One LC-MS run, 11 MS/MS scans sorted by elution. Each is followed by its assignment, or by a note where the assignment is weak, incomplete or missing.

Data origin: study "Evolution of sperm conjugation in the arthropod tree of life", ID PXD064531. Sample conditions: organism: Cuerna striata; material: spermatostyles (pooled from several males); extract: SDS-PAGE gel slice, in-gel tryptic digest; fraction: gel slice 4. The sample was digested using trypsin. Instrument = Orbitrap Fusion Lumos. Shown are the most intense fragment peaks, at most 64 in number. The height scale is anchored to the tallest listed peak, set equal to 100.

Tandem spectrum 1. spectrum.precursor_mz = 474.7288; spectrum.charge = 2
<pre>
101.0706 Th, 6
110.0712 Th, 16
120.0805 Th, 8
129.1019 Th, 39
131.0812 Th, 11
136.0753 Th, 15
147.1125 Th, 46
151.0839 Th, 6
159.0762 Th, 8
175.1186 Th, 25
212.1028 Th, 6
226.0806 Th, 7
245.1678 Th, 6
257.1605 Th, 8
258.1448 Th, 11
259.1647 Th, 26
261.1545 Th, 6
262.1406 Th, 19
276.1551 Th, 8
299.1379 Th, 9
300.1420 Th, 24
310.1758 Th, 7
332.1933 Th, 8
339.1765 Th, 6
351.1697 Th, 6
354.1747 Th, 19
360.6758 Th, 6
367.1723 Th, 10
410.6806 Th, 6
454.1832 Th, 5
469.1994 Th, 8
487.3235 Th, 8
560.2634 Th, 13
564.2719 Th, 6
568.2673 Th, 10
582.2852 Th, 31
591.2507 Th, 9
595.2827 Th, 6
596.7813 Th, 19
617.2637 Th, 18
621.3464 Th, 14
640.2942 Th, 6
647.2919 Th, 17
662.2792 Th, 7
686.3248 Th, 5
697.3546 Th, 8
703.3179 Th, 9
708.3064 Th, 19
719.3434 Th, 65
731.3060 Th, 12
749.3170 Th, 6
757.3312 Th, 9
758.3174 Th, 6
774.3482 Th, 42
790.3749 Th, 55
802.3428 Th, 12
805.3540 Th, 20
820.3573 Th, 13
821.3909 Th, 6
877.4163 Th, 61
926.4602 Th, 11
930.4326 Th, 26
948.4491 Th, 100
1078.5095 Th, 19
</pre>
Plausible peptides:
1. ASAHLDGGAK and a sodium ion in place of a proton (+21.982 Da), position not fixed by the fragments (probable, 90%)
Source protein: Glyceraldehyde-3-phosphate dehydrogenase (g.26756, A0A1B6H4I5) | Position in protein: 90-99
Fragment ions: y1 = 147.11, y4 = 332.19, y5 = 469.20, y6 = 582.29, y7 = 719.34, y8 = 790.37, y9 = 877.42, b2 = 159.08, b4 = 367.17, b6 = 617.26, b8 = 731.31, b9 = 802.34, y1-H2O = 129.10, y3-H2O = 257.16, y3-NH3 = 258.14, y6-H2O = 564.27, y7-H2O^2+ = 351.17, b3-H2O = 212.10, a2 = 131.08, a4 = 339.18, a9 = 774.35, precursor = 948.45, immonium H = 110.07

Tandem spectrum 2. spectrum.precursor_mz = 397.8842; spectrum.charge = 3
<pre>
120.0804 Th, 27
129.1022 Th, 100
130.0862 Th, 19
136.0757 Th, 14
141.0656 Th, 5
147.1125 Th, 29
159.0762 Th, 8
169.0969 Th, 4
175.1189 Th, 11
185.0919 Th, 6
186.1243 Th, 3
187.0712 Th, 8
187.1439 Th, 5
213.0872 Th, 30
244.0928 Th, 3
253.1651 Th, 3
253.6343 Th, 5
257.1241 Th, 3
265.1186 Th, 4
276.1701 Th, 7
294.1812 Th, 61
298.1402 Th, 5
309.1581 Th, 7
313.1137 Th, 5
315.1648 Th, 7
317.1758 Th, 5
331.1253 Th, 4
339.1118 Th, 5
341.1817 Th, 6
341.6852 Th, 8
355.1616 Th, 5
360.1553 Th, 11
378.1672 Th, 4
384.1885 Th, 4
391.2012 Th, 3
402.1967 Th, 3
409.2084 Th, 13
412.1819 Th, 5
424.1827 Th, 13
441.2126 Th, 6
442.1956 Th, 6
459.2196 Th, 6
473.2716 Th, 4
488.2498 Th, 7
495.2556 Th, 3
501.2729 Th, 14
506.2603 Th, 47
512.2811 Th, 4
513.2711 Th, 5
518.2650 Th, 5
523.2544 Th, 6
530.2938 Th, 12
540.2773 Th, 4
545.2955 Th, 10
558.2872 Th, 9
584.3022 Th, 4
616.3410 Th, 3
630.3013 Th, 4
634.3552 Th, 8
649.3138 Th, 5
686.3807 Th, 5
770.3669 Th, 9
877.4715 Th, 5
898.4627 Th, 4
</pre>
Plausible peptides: unknown

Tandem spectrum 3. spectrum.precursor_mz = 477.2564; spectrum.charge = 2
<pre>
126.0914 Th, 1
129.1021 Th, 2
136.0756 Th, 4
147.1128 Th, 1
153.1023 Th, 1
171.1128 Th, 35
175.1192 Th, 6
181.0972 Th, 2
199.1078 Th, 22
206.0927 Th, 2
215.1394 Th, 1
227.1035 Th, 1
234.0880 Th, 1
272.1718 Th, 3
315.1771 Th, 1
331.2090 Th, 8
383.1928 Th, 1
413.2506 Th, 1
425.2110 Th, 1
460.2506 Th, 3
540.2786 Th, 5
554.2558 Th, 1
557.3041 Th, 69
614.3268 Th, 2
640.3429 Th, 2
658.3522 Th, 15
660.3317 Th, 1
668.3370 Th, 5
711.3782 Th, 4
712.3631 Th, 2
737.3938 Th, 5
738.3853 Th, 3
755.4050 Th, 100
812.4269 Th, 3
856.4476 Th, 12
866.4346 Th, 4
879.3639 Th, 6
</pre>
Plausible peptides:
1. PTPTPEGVR (secure, 99%)
Formula: C41H68N12O14 | Bonds covered: 7 of 8 | Source protein: Uncharacterized protein (g.33526, A0A1B6EZ02) | Position in protein: 221-229
Fragment ions: y1 = 175.12, y3 = 331.21, y4 = 460.25, y5 = 557.30, y6 = 658.35, y7 = 755.41, y8 = 856.45, b2 = 199.11, y5-NH3 = 540.28, y6-H2O = 640.34, y7-H2O = 737.39, y7-NH3 = 738.39, b2-H2O = 181.10, a2 = 171.11, internal-PE = 227.10, internal-PEGV = 383.19

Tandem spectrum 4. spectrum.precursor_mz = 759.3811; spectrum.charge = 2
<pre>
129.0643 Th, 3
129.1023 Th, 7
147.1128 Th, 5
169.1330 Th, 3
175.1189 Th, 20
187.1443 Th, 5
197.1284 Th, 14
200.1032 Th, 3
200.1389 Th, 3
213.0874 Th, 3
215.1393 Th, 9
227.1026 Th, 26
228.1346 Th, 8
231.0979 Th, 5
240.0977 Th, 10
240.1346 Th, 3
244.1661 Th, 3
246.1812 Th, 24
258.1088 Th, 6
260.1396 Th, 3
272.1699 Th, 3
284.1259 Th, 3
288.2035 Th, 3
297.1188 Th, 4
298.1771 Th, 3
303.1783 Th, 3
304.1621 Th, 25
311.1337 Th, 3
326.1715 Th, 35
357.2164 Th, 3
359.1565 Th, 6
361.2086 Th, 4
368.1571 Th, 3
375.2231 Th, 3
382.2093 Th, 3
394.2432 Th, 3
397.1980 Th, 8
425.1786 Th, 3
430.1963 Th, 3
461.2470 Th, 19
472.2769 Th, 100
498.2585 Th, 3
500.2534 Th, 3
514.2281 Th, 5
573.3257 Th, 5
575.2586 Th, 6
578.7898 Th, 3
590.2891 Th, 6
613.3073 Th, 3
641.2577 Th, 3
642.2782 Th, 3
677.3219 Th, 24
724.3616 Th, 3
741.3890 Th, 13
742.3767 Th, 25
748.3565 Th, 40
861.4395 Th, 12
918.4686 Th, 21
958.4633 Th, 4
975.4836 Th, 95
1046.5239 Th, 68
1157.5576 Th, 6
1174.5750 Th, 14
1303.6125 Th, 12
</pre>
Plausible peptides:
1. LTEQAGGLASEGTQR (secure, 99%)
Formula: C61H104N20O25 | Bonds covered: 12 of 14 | Source protein: Fructose-1,6-bisphosphatase isozyme 2 (g.32599, A0A1B6FUN3) | Position in protein: 291-305
Fragment ions: y1 = 175.12, y2 = 303.18, y4 = 461.25, y5 = 590.29, y6 = 677.32, y7 = 748.36, y8 = 861.44, y9 = 918.47, y10 = 975.48, y11 = 1046.52, y12 = 1174.58, y13 = 1303.61, b2 = 215.14, y10-NH3 = 958.46, y12-NH3 = 1157.56, y12-H2O^2+ = 578.79, b2-H2O = 197.13, b3-H2O = 326.17, a2 = 187.14, internal-AG = 129.06, internal-QA = 200.10, internal-TE-H2O = 213.09, internal-GGL = 228.13, internal-TE = 231.10, internal-EQ-H2O = 240.10, internal-EQ = 258.11, internal-TEQ = 359.16, internal-TEQA = 430.20

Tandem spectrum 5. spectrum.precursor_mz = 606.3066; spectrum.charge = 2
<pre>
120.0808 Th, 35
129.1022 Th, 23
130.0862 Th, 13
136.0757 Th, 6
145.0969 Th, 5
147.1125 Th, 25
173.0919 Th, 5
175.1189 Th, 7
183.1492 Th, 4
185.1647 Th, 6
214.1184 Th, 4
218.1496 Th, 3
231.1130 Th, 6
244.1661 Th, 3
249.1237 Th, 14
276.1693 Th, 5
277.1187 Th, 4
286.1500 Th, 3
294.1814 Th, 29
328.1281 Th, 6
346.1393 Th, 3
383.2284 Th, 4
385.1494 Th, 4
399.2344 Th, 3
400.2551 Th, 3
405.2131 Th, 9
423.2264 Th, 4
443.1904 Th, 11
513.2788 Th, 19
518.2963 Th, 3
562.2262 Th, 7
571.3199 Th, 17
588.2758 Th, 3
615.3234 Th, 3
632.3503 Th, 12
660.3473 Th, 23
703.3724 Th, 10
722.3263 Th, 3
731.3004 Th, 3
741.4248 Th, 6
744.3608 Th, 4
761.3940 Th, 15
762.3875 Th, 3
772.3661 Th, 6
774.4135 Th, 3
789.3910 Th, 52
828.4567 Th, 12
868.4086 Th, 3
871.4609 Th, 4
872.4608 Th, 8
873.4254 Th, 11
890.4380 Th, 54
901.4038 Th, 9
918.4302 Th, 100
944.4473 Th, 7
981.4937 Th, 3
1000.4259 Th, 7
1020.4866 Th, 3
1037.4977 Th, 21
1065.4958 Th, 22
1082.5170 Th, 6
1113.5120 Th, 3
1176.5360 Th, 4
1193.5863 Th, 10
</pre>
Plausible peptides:
1. REINFEEFK (secure, 99%)
Formula: C55H82N14O17 | Bonds covered: 7 of 8
Fragment ions: y1 = 147.11, y2 = 294.18, y3 = 423.23, b2 = 286.15, b3 = 399.23, b4 = 513.28, b5 = 660.35, b6 = 789.39, b7 = 918.43, b8 = 1065.50, y1-H2O = 129.10, y1-NH3 = 130.09, y2-H2O = 276.17, y3-H2O = 405.21, y8-H2O = 1037.50, b6-NH3 = 772.37, b7-NH3 = 901.40, a5 = 632.35, a6 = 761.39, a7 = 890.44, internal-FE-CO = 249.12, internal-FE = 277.12, immonium F = 120.08

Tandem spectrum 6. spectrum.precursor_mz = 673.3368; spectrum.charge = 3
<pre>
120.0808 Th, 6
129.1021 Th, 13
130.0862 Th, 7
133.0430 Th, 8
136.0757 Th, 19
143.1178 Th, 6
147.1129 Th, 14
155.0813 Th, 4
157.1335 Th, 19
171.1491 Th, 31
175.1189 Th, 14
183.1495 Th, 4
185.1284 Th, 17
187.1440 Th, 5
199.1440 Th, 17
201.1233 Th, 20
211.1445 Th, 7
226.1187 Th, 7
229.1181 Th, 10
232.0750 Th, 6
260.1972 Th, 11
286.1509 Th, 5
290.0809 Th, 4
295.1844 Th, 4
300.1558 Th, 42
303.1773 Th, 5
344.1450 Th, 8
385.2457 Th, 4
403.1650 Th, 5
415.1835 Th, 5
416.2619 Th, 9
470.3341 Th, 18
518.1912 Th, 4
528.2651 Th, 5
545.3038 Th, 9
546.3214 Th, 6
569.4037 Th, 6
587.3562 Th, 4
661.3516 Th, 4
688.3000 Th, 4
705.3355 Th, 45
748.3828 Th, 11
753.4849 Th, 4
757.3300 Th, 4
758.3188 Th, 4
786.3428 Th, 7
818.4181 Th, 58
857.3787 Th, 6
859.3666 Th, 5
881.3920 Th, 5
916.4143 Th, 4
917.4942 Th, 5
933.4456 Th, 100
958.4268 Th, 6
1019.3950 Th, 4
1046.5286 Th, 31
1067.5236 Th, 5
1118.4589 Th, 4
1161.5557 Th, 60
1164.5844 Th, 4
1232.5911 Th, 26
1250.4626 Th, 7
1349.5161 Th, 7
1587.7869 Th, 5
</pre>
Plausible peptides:
1. VVAC(+57.02)C(+57.02)TAGYDHVDVPLLK at M+1 (probable, 90%)
Formula: C88H141N23O27S2 | Bonds covered: 7 of 17
Fragment ions: y1 = 147.11, y2 = 260.20, y3^2+ = 187.14, y4 = 470.33, y5 = 569.40, y14 = 1587.79, b2 = 199.14, y1-H2O = 129.10, y1-NH3 = 130.09, a2 = 171.15, immonium C(cam) = 133.04, immonium Y = 136.08

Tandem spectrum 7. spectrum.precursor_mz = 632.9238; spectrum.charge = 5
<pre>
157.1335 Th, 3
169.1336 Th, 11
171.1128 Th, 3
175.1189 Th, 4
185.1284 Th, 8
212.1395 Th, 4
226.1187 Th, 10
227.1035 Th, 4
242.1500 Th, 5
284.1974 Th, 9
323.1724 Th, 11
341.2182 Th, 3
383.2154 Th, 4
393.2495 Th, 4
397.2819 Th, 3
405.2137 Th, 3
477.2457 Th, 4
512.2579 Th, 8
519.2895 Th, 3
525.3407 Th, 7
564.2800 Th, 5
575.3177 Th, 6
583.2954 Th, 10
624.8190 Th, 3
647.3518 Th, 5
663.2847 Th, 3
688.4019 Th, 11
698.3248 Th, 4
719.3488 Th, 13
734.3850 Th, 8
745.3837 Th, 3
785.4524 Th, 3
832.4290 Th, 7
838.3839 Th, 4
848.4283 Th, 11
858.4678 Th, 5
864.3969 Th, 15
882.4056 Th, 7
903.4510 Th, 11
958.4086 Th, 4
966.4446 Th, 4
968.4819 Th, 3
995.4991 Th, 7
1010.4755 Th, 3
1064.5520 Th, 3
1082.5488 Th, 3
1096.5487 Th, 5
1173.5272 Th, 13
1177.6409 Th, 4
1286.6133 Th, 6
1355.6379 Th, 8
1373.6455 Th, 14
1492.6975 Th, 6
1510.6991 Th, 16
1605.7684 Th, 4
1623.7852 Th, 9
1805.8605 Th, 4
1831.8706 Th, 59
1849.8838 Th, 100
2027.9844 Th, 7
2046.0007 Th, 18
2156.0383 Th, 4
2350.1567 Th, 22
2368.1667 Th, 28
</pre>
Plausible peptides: unknown

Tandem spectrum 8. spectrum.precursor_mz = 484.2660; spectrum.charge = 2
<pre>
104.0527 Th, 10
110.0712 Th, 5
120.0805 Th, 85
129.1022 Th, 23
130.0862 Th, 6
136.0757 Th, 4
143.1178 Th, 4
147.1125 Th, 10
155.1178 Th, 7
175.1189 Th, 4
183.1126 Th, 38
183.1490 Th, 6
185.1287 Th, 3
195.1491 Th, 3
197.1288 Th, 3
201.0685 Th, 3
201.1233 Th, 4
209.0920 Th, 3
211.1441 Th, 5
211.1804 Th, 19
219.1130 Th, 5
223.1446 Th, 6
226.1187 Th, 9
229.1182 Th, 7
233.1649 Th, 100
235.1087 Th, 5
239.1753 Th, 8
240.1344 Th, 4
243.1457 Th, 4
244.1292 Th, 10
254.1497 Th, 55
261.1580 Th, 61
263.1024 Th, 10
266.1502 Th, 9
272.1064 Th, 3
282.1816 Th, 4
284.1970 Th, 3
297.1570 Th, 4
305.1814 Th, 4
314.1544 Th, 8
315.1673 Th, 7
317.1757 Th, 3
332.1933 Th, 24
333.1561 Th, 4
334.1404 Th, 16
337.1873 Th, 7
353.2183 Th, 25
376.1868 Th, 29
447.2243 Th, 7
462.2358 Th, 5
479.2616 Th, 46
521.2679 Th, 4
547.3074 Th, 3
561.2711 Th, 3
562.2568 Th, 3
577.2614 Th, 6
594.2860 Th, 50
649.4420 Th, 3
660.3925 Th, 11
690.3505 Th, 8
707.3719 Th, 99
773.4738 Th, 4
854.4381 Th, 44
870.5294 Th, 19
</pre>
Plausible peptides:
1. LFLDFANK (secure, 99%)
Formula: C47H70N10O12 | Bonds covered: 7 of 7 | Source protein: Cytosol aminopeptidase (g.23098, A0A1B6G7K8) | Position in protein: 420-427
Fragment ions: y1 = 147.11, y3 = 332.19, y4 = 479.26, y4^2+ = 240.13, y5 = 594.29, y7 = 854.44, b2 = 261.16, b6 = 707.37, y1-H2O = 129.10, y1-NH3 = 130.09, y2-NH3 = 244.13, y3-NH3 = 315.17, y4-NH3 = 462.24, y5-NH3 = 577.26, y6-NH3 = 690.35, b2-H2O = 243.15, a2 = 233.16, internal-LD-CO = 201.12, internal-FA = 219.11, internal-LD = 229.12, internal-DF-CO = 235.11, internal-DF = 263.10, internal-FAN = 333.16, internal-DFA = 334.14, internal-FLD = 376.19, internal-LDFA = 447.22, immonium F = 120.08

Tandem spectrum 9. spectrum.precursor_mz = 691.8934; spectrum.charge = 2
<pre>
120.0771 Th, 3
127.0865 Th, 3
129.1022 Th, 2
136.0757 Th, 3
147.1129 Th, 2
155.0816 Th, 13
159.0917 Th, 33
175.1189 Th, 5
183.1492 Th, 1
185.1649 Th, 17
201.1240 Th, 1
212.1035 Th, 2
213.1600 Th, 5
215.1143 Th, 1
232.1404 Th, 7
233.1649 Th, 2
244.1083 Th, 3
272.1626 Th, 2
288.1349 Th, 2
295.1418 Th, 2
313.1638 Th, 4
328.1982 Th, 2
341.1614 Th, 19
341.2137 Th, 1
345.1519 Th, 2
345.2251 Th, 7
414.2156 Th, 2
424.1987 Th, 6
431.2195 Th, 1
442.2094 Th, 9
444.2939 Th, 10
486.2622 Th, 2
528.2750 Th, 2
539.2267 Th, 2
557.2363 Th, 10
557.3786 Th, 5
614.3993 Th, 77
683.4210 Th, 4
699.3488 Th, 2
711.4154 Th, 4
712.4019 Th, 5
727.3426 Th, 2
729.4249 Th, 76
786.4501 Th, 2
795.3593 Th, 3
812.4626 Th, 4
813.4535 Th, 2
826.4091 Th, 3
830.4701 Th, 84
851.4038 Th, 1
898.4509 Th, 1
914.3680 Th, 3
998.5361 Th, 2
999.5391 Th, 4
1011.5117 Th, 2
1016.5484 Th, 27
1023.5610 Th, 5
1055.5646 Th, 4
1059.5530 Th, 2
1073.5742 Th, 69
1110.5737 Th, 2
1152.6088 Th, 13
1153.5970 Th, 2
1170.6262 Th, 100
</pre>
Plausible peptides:
1. IVPGWTN(+0.98)GIVIGR (secure, 99%)
Formula: C64H103N17O17 | Bonds covered: 11 of 12 | Source protein: Isopropylmalate dehydrogenase-like domain-containing protein (g.42094, A0A1B6GCU6) | Position in protein: 156-168
Fragment ions: y1 = 175.12, y2 = 232.14, y3 = 345.23, y4 = 444.29, y5 = 557.38, y6 = 614.40, y7 = 729.42, y8 = 830.47, y9 = 1016.55, y10 = 1073.57, y11 = 1170.63, b2 = 213.16, b8 = 826.41, y2-NH3 = 215.11, y3-NH3 = 328.20, y7-NH3 = 712.40, y8-H2O = 812.46, y8-NH3 = 813.45, y9-H2O = 998.54, y10-H2O = 1055.56, y11-H2O = 1152.61, y11-NH3 = 1153.60, a2 = 185.16, internal-PG-CO = 127.09, internal-PG = 155.08, internal-GW = 244.11, internal-WT = 288.13, internal-PGW = 341.16, internal-PGWT = 442.21, internal-PGWTN(+0.98) = 557.24, immonium W = 159.09

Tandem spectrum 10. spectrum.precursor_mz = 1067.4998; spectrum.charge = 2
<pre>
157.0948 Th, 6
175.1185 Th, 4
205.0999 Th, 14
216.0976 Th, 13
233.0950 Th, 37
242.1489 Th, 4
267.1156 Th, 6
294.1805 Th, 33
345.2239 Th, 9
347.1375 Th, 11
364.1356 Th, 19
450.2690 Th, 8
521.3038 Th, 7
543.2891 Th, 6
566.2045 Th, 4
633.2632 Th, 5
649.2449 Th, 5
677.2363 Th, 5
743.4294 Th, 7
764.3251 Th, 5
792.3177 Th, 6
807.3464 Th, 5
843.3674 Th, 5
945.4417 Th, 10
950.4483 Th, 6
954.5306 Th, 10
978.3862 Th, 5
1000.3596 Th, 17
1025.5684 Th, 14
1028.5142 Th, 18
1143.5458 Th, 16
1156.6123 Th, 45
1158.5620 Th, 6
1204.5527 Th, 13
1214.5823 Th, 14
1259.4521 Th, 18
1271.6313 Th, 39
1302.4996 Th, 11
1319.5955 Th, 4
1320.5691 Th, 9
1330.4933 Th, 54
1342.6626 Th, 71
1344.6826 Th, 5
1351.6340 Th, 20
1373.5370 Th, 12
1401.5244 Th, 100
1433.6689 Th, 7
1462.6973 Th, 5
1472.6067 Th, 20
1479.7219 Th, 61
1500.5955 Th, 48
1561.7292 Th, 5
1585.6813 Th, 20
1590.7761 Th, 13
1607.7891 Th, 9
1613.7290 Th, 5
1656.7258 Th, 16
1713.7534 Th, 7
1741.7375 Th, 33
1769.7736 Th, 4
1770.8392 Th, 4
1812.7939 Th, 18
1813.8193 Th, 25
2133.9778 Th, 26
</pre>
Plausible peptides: unknown

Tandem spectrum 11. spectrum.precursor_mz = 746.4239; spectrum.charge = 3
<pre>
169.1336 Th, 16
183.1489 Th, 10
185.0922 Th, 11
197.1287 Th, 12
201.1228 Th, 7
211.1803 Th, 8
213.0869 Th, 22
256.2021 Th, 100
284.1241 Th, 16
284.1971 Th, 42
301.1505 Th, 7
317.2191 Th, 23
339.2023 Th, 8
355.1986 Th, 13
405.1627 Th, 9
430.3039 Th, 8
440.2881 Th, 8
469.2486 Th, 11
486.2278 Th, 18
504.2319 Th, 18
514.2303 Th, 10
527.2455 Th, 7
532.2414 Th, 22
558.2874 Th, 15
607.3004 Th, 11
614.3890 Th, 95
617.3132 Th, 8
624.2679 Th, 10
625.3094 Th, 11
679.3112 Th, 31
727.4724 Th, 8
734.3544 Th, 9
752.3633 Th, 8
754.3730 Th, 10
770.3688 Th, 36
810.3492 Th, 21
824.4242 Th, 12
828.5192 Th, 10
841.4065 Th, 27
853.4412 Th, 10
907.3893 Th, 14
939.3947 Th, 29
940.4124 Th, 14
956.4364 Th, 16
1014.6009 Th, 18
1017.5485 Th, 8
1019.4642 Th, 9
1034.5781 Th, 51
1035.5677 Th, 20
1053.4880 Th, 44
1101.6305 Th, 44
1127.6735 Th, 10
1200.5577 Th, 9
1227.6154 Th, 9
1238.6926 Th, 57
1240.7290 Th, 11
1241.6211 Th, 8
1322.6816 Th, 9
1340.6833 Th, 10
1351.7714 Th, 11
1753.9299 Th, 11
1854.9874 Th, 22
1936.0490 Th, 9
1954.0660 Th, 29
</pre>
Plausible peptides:
1. (+57.02)-ILVTSTDVIHSWTIPSIGIK (favoured, 65%)
2. anything else (outside chance, 35%)
Fragment ions: y3 = 317.22, y4 = 430.30, y6 = 614.39, y7 = 727.47, y8 = 828.52, y9 = 1014.60, y10 = 1101.63, y11 = 1238.69, y12 = 1351.77, y16 = 1753.93, y17 = 1854.99, y18 = 1954.07, b2 = 284.20, y18-H2O = 1936.05, a2 = 256.20, internal-PS = 185.09, internal-VT = 201.12, internal-PSIG = 355.20, internal-TSTD = 405.16